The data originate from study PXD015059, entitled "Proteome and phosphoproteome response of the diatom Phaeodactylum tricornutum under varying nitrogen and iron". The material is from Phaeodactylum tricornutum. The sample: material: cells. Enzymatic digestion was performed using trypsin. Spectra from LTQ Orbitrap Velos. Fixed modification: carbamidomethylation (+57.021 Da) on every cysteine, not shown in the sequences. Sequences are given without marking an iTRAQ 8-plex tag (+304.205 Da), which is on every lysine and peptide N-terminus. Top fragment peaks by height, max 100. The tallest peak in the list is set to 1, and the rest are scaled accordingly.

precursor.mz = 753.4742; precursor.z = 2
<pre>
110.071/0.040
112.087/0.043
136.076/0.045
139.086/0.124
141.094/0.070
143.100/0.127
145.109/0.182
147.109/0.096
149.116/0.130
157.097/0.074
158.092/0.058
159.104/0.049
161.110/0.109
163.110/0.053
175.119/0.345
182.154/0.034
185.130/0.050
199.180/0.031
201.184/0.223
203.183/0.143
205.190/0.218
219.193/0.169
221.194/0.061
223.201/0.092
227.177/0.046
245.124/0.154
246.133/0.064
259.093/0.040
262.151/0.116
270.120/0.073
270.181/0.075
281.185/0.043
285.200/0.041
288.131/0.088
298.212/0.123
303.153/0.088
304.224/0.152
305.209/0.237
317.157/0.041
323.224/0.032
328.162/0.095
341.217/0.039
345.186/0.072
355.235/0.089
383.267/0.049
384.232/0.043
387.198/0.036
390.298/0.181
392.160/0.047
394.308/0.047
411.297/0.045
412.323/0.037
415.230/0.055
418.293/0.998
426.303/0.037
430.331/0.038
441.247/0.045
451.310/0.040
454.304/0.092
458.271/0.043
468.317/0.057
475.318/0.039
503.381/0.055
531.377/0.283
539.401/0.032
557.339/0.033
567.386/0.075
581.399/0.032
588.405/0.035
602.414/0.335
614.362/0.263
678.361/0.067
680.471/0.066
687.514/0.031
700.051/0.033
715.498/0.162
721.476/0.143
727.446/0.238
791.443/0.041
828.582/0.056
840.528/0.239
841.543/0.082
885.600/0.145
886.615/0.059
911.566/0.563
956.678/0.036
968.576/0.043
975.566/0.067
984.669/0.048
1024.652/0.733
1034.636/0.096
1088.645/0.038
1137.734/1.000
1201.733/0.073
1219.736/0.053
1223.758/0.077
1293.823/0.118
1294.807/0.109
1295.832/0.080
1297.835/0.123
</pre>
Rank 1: LIALLGVIM(ox)SR (confident)
Formula: C61[13C]7H124N17[15N]O17S; Mass error: +1.4 ppm; Share of listed intensity explained: 50%; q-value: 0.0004; Protein match: Phosphomannomutase (PTTT1_LOCUS23177, A0A8J9S734); Protein positions: 450-460; Observed mass: 1504.934 Da; Stretches of unproven order: I8-M9
Peak identities: 112.087: imm. R-NH3 | 158.092: y1-NH3 | 175.119: y1 | 245.124: y2-NH3 | 262.151: y2 | 270.181: internal LGV | 298.212: internal IAL | 305.209: tag ion | 345.186: y3-CH4SO | 355.235: internal ALLG | 390.298: a1 | 392.160: y3-NH3 | 411.297: internal IALL | 418.293: b1 | 458.271: y4-CH4SO | 503.381: a2 | 531.377: b2 | 557.339: y5-CH4SO | 602.414: b3 | 614.362: y6-CH4SO | 678.361: y6 | 715.498: b4 | 727.446: y7-CH4SO | 791.443: y7 | 828.582: b5 | 840.528: y8-CH4SO | 885.600: b6 | 911.566: y9-CH4SO | 956.678: a7 | 975.566: y9 | 984.669: b7 | 1024.652: y10-CH4SO | 1088.645: y10